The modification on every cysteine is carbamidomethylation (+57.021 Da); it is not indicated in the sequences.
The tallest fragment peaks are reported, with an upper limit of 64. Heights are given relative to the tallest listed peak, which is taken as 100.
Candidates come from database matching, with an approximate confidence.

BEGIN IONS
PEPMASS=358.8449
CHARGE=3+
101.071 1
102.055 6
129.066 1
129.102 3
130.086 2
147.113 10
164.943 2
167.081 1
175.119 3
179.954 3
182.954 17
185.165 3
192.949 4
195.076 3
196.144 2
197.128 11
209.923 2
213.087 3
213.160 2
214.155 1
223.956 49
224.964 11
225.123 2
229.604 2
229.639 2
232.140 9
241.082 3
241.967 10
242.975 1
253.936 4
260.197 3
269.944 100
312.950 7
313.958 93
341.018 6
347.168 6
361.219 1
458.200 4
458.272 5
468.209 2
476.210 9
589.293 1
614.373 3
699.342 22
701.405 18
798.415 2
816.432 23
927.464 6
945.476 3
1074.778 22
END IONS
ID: EEDSRPVSR (strong)
Calculated mass: 1073.5102 Da; Precursor mass error: +2.5 ppm; Explained intensity: 15%; Order not fixed by the main ion series: V7-S8
Peak annotations: 816.432 y7; 701.405 y6; 927.464 y8-H2O; 102.055 a1; 458.272 y4; 945.476 y8; 175.119 y1; 614.373 y5; 241.082 b2-H2O; 229.639 y4++; 798.415 y7-H2O; 361.219 y3

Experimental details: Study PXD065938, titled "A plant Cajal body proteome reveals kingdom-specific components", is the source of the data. Sample organism: Nicotiana benthamiana. Protein cleavage by trypsin. Fragment m/z values are singly charged equivalents where a charge could be assigned, and as recorded otherwise.